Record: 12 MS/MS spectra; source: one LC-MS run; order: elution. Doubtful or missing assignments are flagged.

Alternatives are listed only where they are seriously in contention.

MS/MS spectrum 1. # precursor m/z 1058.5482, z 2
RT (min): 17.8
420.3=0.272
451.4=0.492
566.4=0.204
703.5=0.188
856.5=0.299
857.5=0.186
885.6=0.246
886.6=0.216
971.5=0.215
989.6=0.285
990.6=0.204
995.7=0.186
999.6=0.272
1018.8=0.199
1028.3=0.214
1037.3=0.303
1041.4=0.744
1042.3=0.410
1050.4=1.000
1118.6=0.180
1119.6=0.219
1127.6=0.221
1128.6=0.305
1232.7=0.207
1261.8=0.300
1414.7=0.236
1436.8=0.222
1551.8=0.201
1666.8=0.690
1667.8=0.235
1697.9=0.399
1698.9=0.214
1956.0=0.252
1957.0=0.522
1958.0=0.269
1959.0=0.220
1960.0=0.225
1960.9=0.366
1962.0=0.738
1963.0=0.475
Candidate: [+304.2071]-DNFGFIETANHDK[+304.2071] 0.99
Mods: a TMTpro tag on the N-terminus and a TMTpro tag on K13 | Error: -3.0 ppm | Order not fixed by the main ion series: N2-F5, T8-N10
Explained peaks: 420.3: b1; 451.4: y1; 566.4: y2; 703.5: y3; 885.6: b5; 971.5: y6-H2O; 989.6: y6; 990.6: y6 iso1; 1118.6: y7; 1127.6: b7

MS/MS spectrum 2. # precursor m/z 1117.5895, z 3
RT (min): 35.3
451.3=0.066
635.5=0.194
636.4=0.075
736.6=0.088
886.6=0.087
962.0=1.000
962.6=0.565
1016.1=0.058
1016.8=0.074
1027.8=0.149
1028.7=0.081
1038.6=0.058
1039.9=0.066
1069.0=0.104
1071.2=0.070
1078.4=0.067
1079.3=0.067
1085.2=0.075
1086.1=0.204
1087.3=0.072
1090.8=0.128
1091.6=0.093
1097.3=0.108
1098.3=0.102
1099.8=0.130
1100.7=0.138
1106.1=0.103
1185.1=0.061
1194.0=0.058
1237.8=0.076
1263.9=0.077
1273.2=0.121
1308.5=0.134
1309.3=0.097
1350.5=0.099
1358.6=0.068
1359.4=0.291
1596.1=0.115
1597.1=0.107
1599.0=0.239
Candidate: [+304.2071]-LEAIEDDSVK[+304.2071]ETDSSSASAATPSK[+304.2071] 0.90
Mods: a TMTpro tag on the N-terminus, a TMTpro tag on K10 and a TMTpro tag on K24 | Error: -2.7 ppm | Order not fixed by the main ion series: L1-D7, S8-D13, S15-A17, S18-A20, P22-S23
Explained peaks: 451.3: y1; 635.5: y3; 636.4: y3 iso1; 736.6: y4; 1027.8: b13 2+; 1071.2: b14 2+; 1090.8: b7; 1091.6: b7 iso1; 1106.1: b15-H2O 2+ or b15-NH3 2+; 1194.0: b17 2+; 1263.9: b19-H2O 2+; 1308.5: b20 2+

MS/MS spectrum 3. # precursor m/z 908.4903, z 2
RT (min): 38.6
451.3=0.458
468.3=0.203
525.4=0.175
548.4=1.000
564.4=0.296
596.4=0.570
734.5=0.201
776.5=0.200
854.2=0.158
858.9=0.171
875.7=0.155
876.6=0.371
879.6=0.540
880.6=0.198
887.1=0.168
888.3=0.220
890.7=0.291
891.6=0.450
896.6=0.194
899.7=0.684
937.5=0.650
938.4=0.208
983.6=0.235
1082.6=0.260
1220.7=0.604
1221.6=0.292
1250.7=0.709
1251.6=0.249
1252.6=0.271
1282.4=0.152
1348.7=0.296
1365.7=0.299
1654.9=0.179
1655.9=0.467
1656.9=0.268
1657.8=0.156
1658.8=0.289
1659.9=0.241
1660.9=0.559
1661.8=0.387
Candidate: [+304.2071]-YGAPEDWELK[+304.2071] 0.99
Mods: a TMTpro tag on the N-terminus and a TMTpro tag on K10 | Error: -2.2 ppm | Order not fixed by the main ion series: P4-D6, W7-E8
Explained peaks: 451.3: y1; 468.3: b1; 525.4: b2; 564.4: y2; 596.4: b3; 879.6: y4; 880.6: y4 iso1; 899.7: precursor-H2O 2+; 937.5: b6; 938.4: b6 iso1; 1220.7: y7; 1221.6: y7 iso1; 1252.6: b8; 1348.7: y9; 1365.7: b9

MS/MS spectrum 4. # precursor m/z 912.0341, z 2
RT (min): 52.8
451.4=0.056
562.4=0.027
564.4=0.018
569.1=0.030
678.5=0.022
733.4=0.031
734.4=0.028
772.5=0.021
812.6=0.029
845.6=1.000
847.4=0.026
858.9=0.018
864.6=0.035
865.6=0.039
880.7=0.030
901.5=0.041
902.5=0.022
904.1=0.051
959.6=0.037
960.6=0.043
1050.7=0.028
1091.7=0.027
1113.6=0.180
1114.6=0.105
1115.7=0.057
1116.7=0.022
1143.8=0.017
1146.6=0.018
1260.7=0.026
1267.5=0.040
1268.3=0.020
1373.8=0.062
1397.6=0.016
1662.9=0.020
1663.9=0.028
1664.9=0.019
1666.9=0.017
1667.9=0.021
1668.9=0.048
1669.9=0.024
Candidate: [+304.2071]-AQNDLIWNIK[+304.2071] 0.90
Mods: a TMTpro tag on the N-terminus and a TMTpro tag on K10 | Error: -3.4 ppm | Order not fixed by the main ion series: A1-D4
Explained peaks: 451.4: y1; 564.4: y2; 678.5: y3; 733.4: b4; 847.4: y4-NH3; 864.6: y4; 959.6: b6; 960.6: y5-NH3

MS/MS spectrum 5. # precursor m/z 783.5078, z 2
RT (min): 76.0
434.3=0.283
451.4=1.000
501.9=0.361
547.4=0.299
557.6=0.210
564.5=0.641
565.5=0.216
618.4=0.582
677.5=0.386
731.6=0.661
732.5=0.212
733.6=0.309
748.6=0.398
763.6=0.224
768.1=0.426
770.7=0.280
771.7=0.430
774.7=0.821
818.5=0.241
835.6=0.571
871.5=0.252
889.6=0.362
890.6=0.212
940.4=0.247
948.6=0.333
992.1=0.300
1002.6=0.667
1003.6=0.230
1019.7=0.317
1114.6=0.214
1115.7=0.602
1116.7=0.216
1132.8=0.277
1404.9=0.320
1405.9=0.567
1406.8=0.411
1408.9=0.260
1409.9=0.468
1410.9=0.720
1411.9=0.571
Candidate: [+304.2071]-ELALSALLK[+304.2071] 0.99
Mods: a TMTpro tag on the N-terminus and a TMTpro tag on K9 | Error: -2.5 ppm | Order not fixed by the main ion series: none
Explained peaks: 434.3: b1; 451.4: y1; 547.4: b2; 564.5: y2; 565.5: y2 iso1; 618.4: b3; 677.5: y3; 731.6: b4; 732.5: b4 iso1; 748.6: y4; 774.7: precursor-H2O 2+; 818.5: b5; 835.6: y5; 871.5: b6-H2O; 889.6: b6; 890.6: b6 iso1; 948.6: y6; 1002.6: b7; 1003.6: b7 iso1; 1019.7: y7; 1115.7: b8; 1116.7: b8 iso1; 1132.8: y8

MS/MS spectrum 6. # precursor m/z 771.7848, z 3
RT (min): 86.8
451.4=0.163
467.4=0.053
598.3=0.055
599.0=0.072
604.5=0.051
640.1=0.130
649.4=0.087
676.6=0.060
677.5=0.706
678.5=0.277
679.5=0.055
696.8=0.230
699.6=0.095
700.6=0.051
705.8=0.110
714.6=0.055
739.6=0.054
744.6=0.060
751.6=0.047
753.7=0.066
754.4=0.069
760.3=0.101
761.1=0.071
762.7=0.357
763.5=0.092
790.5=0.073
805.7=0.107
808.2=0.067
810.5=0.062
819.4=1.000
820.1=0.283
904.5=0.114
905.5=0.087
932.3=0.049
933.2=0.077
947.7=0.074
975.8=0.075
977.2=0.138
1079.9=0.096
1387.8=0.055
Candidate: [+304.2071]-ALPLPHFDTINLPEK[+304.2071] 0.99
Mods: a TMTpro tag on the N-terminus and a TMTpro tag on K15 | Error: -2.8 ppm | Order not fixed by the main ion series: A1-L4, P5-H6, F7-D8, T9-I10, P13-E14
Explained peaks: 451.4: y1; 467.4: b6 2+; 598.3: b8 2+; 640.1: b9-H2O 2+; 677.5: y3; 678.5: y3 iso1; 699.6: b4; 700.6: b4 iso1; 705.8: b10 2+; 762.7: b11 2+; 790.5: y4; 808.2: y11 2+; 819.4: b12 2+; 904.5: y5; 932.3: b14 2+

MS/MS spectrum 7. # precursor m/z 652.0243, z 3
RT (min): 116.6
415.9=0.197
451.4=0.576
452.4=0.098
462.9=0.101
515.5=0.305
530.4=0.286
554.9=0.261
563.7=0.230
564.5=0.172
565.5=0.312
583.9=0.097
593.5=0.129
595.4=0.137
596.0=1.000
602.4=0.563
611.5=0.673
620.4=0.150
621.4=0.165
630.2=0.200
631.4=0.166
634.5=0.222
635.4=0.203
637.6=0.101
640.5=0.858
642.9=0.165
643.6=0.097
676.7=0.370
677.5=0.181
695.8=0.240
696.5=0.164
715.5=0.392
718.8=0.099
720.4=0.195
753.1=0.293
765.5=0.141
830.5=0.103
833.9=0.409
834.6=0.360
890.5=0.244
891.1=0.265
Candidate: [+304.2071]-NGAEFTDSLISNLLR 0.90
Mods: a TMTpro tag on the N-terminus | Error: +1.0 ppm | Order not fixed by the main ion series: N1-L9, N12-L13
Explained peaks: 515.5: y4; 530.4: b3-NH3; 602.4: y5; 611.5: b9-H2O 2+; 620.4: b9 2+; 676.7: b4 or b10 2+; 715.5: y6; 720.4: b11 2+; 833.9: b13 2+; 890.5: b14 2+

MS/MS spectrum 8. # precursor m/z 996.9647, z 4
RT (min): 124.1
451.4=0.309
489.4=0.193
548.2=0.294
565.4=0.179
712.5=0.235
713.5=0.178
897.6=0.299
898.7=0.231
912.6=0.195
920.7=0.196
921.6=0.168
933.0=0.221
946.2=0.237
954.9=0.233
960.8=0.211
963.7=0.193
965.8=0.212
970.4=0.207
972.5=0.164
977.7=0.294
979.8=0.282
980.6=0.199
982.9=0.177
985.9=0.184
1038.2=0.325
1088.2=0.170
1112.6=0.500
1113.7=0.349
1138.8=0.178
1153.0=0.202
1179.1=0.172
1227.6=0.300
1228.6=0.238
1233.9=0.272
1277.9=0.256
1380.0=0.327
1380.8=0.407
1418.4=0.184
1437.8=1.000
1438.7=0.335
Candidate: [+304.2071]-VYDETTVDPNDEEVAYDEATDEFASYFNK[+304.2071] 0.90
Mods: a TMTpro tag on the N-terminus and a TMTpro tag on K29 | Error: +1.3 ppm | Order not fixed by the main ion series: V1-T5, T6-V7, P9-V14, A15-Y26
Explained peaks: 451.4: y1; 565.4: y2; 712.5: y3; 912.6: b5; 1038.2: y15 2+; 1112.6: b7; 1113.7: b7 iso1; 1227.6: b8; 1228.6: b8 iso1; 1380.0: y21 2+

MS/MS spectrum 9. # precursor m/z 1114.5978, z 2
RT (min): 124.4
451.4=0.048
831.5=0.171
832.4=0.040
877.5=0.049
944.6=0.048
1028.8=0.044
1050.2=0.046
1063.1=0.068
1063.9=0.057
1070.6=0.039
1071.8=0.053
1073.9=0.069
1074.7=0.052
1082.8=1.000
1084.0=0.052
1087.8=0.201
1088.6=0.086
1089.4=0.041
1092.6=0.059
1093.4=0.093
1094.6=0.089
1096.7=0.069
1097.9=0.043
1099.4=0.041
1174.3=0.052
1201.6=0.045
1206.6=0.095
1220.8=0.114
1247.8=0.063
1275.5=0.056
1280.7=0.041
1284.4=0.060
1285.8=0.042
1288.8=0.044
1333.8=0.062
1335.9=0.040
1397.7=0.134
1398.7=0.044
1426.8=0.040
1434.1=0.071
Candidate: [+304.2071]-LAMQEFM[+15.9949]ILPVGAANFR 0.50; else [+304.2071]-LAM[+15.9949]QEFMILPVGAANFR 0.10
The doubt is over which residue is modified.
Explained peaks, taking the likeliest candidate: 831.5: y8; 832.4: y8 iso1; 877.5: b5; 944.6: y9; 1333.8: y12-H2O; 1397.7: b9; 1398.7: b9 iso1

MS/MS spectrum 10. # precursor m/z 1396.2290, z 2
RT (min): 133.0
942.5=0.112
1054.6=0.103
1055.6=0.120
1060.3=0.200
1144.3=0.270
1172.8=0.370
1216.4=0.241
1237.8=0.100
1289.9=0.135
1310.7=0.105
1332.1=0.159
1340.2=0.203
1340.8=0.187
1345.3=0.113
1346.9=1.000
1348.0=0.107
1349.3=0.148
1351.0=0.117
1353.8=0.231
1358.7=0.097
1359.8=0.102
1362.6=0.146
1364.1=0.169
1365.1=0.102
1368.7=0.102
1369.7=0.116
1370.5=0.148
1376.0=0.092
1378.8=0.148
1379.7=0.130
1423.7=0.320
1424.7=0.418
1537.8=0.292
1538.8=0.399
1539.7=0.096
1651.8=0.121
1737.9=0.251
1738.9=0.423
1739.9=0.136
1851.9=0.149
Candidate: [+42.0106]-ATFSGPAGPILSLNPQEDVEFQK[+304.2071] 0.60
Explained peaks: 1054.6: b11; 1368.7: b14; 1423.7: y9; 1537.8: y10; 1737.9: y12

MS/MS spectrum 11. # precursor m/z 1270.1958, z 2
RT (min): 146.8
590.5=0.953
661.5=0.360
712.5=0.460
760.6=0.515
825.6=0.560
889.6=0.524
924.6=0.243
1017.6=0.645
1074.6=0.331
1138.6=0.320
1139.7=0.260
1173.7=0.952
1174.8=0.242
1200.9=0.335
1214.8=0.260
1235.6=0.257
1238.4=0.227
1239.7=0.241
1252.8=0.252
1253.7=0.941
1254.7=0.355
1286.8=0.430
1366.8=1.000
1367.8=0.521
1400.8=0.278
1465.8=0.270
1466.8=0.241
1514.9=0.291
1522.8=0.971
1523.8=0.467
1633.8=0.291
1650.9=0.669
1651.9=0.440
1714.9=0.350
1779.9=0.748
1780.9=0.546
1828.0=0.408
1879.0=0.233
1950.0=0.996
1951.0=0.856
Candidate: [+304.2071]-LGDAVEQGVINNTVLGYFIGR 0.99
Mods: a TMTpro tag on the N-terminus | Error: +0.1 ppm | Order not fixed by the main ion series: L1-D3, G16-R21
Explained peaks: 590.5: b3; 661.5: b4; 712.5: y6; 760.6: b5; 825.6: y7; 889.6: b6; 924.6: y8; 1017.6: b7; 1074.6: b8; 1139.7: y10; 1173.7: b9; 1174.8: b9 iso1; 1235.6: y11-H2O; 1253.7: y11; 1254.7: y11 iso1; 1286.8: b10; 1366.8: y12; 1367.8: y12 iso1; 1400.8: b11; 1465.8: y13; 1466.8: y13 iso1; 1514.9: b12; 1522.8: y14; 1523.8: y14 iso1; 1633.8: y15-NH3; 1650.9: y15; 1651.9: y15 iso1; 1714.9: b14; 1779.9: y16; 1780.9: y16 iso1; 1828.0: b15; 1879.0: y17; 1950.0: y18; 1951.0: y18 iso1

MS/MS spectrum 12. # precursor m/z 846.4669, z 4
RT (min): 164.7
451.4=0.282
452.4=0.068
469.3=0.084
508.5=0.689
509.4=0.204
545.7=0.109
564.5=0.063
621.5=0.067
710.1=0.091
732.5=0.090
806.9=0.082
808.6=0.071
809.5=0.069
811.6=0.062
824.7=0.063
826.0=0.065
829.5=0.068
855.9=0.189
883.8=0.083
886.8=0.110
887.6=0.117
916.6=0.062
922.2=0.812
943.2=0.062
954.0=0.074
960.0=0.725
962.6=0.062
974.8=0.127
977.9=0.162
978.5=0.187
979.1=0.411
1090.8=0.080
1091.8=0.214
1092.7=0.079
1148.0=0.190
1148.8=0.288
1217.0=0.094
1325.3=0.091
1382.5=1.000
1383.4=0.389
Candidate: [+304.2071]-LQADDFLQDYTLLINILHSEDLGK[+304.2071] 0.90
Mods: a TMTpro tag on the N-terminus and a TMTpro tag on K24 | Error: +2.0 ppm | Order not fixed by the main ion series: L1-D4, D5-I14, N15-L17, H18-D21
Explained peaks: 451.4: y1; 452.4: y1 iso1; 508.5: y2; 509.4: y2 iso1; 621.5: y3; 732.5: b4; 829.5: b5-H2O; 977.9: b14 2+; 1148.0: b17 2+

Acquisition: The sample was obtained from Homo sapiens. The sample: strain: HEK293T; material: cultured cells; extract: AHA-labelled newly synthesized proteins, streptavidin enrichment. Digestion: trypsin. Data were collected with CID fragmentation on Orbitrap Fusion Lumos. MS2 resolution: low (0.5 m/z tolerance).